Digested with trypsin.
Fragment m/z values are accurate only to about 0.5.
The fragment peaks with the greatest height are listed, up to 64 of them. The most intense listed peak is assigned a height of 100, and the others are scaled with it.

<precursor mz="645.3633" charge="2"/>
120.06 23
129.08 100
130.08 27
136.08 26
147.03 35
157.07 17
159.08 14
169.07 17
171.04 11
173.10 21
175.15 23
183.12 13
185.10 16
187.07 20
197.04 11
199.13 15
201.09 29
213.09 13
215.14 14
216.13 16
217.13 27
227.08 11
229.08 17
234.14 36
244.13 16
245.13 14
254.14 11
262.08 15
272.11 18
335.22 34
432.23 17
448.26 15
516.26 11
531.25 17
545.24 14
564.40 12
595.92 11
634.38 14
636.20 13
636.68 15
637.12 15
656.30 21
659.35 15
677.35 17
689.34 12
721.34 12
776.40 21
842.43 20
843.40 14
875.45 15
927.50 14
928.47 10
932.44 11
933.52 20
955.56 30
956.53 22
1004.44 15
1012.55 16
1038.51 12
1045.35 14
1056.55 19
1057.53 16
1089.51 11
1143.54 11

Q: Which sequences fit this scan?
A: VTALRDWITSK (confidence 99%)

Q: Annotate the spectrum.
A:
129.08: y1-H2O
147.03: y1
159.08: immonium W
173.10: a2
183.12: b2-H2O
201.09: b2
216.13: y2-H2O
217.13: y2-NH3
234.14: y2
244.13: a3
254.14: b3-H2O
272.11: b3
335.22: y3
448.26: y4
545.24: y9(2+)
595.92: y10(2+)
634.38: y5
636.20: prec-H2O(2+)
656.30: b6
842.43: b7
927.50: a8
955.56: b8
956.53: b8 iso1
1038.51: b9-H2O
1056.55: b9
1057.53: b9 iso1
1089.51: y9
1143.54: b10

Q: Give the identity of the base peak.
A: m/z 129.08 represents y1-H2O, namely the last residue (K), charge 1+ after loss of water.

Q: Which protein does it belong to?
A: Transmembrane protease serine 11E (TMPRSS11E, Q9UL52), residues 410 to 420.

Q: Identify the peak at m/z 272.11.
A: m/z 272.11, ion b3, the first 3 residues (VTA), charge 1+.